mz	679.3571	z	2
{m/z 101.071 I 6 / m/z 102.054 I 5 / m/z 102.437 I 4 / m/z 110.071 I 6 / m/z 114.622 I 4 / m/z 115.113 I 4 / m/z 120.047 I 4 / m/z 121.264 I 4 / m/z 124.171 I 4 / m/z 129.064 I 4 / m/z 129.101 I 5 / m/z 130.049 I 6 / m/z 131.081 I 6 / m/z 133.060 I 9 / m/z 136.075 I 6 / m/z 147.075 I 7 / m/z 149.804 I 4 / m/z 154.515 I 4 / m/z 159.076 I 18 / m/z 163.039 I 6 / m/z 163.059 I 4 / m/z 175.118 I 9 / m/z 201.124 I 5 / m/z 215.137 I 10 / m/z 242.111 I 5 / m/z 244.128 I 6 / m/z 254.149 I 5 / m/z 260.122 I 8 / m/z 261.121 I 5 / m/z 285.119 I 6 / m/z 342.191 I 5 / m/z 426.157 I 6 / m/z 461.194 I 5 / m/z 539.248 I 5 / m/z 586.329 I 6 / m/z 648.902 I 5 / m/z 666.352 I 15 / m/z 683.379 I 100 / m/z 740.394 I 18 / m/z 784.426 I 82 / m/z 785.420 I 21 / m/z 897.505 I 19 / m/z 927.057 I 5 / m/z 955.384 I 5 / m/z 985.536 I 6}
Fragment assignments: y1 = 175.12 | y5 = 586.33 | y6 = 683.38 | y6(2+) = 342.19 | y7 = 784.43 | y8 = 897.51 | b2 = 159.08 | b3 = 260.12 | b5 = 461.19 | y6-NH3 = 666.35 | b3-H2O = 242.11 | a2 = 131.08 | internal SI = 201.12 | internal IT = 215.14 | imm. Q = 101.07
Putative peptide: SATNSITPPSQVR
Assignment confidence: secure, 99%
Modified residues: none
Monoisotopic mass: 1356.6997 Da
Precursor mass error: -0.1 ppm
Intensity explained: 62%
Backbone bonds with an ion: 7 of 12
Observed mass: 1356.700 Da
Order not fixed by the main ion series: S1-A2, N4-S5, P9-V12

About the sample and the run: Proteins were digested with trypsin. Fragment ions were generated by HCD.